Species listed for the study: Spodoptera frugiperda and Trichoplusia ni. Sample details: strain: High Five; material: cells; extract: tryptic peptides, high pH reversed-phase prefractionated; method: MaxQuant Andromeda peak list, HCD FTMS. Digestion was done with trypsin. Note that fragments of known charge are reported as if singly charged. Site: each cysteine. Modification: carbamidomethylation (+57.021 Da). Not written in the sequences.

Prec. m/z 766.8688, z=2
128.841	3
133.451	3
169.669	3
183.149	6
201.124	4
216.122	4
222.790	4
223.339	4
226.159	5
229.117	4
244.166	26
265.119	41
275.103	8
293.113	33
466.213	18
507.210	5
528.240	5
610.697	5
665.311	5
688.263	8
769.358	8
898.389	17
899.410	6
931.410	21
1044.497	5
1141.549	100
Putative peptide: EYVPIHEYEEPK [firm, 99%]
Intensity explained: 73% | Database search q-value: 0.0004
Assigned peaks: y9 at 1141.549, a2 at 265.119, b2 at 293.113, y2 at 244.166, y7 at 931.410, y7(2+) at 466.213, b2-H2O at 275.103, y5 at 665.311, y8 at 1044.497